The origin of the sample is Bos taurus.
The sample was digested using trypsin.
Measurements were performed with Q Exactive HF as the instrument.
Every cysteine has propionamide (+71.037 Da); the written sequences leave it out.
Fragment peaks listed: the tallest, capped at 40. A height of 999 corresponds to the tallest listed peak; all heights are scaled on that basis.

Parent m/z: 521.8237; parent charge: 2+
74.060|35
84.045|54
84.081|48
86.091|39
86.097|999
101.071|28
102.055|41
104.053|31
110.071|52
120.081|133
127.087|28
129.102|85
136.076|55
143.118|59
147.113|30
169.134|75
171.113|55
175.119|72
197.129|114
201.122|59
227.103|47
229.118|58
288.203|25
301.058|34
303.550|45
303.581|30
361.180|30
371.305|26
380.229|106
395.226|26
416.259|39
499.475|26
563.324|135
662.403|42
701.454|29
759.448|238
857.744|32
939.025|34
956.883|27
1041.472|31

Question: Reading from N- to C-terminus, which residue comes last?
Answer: R, that is, arginine.

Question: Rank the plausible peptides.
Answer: GLIPVFALGR
Confidence in the match: 0.99

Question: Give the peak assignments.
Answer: 86.10 Imm-L/I | 120.08 Imm-F | 143.12 a2 | 169.13 int. PV-CO | 171.11 b2 | 175.12 y1 | 197.13 int. PV | 380.23 y7²⁺ | 416.26 y4 | 563.32 y5 | 662.40 y6 | 759.45 y7

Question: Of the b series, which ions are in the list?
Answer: b2.

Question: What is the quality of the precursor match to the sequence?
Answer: That is an error of -0.6 ppm, since the calculated m/z is 521.8240.

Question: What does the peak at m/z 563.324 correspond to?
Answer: Peak at m/z 563.324, assigned y5: the last 5 residues (FALGR), charge 1+.

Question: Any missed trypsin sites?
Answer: No, none.